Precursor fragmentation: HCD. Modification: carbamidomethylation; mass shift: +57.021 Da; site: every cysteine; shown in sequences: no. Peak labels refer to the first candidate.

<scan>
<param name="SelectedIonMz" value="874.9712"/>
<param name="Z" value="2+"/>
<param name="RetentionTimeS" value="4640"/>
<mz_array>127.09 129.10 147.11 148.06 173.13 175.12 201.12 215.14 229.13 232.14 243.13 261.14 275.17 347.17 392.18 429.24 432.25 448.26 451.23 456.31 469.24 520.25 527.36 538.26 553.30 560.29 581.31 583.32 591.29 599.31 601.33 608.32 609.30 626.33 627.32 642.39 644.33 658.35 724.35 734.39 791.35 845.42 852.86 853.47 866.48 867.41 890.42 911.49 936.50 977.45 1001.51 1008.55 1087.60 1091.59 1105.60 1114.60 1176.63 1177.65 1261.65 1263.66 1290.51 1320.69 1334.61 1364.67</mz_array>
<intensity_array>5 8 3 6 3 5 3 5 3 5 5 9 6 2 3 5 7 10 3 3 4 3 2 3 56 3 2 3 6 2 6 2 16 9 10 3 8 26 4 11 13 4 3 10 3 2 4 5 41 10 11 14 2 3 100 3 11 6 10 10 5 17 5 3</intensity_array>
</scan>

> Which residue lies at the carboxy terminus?
R = arginine.

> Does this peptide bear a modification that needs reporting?
Modified: yes (carbamylation on the N-terminus).

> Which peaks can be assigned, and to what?
175.12,y(1)
432.25,y(4)
658.35,y(6)
911.49,y(9)
1008.55,y(10)
1105.60,y(11)
553.30,y(11)++
1176.63,y(12)
1263.66,y(13)
1320.69,y(14)
429.24,b(4)
644.33,b(7)
1091.59,b(12)
1087.60,y(11)-H2O
469.24,b(5)-NH3
626.33,b(7)-H2O
627.32,b(7)-NH3
724.35,b(8)-NH3
173.13,internal-SI-CO
201.12,internal-SI
448.26,internal-PPGPV

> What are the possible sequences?
(+43.01)-SLGKGSAPPGPVPEGSIR (98%)